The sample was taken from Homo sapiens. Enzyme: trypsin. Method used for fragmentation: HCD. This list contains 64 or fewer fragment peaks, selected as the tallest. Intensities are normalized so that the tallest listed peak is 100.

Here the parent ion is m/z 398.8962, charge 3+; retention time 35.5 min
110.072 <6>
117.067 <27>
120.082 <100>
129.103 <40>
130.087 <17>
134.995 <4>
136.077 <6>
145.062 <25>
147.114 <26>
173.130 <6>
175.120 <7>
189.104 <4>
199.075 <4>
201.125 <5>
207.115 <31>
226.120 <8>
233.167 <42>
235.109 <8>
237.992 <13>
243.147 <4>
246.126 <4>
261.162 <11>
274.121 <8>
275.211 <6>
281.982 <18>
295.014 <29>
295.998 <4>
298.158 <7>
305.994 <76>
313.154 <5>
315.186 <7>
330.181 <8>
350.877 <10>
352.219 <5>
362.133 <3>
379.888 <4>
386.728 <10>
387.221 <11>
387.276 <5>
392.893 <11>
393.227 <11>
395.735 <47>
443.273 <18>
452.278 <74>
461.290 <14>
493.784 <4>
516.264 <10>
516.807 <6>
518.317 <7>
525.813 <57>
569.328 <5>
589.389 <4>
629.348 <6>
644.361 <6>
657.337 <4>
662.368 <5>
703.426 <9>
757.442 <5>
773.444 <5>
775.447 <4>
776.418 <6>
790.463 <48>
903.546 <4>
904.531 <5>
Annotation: 147.114 -> y1, 275.211 -> y2, 461.290 -> y3, 589.389 -> y4, 703.426 -> y5, 352.219 -> y5 2+, 790.463 -> y6, 395.735 -> y6 2+, 903.546 -> y7, 452.278 -> y7 2+, 525.813 -> y8 2+, 350.877 -> y8 3+, 569.328 -> y9 2+, 379.888 -> y9 3+, 145.062 -> b2, 129.103 -> y1-H2O, 130.087 -> y1-NH3, 773.444 -> y6-NH3, 386.728 -> y6-H2O 2+, 387.221 -> y6-NH3 2+, 443.273 -> y7-H2O 2+, 516.807 -> y8-H2O 2+, 274.121 -> b3-H2O, 117.067 -> a2, 392.893 -> parent-H2O 3+, 173.130 -> internal LS-CO, 201.125 -> internal LS, 207.115 -> internal SF-CO, 233.167 -> internal FL-CO, 235.109 -> internal SF, 243.147 -> internal NK, 261.162 -> internal FL, 315.186 -> internal KW, 330.181 -> internal SNK, 516.264 -> internal SNKW, 120.082 -> imm. F, 393.227 -> parent-H2O 3+ iso1
Rank 1: GSFLSNKWKK (prob. 0.99)
Modifications: none | Elemental formula: C56H87N15O14 | Monoisotopic mass: 1193.6557 Da | Share of listed intensity explained: 74%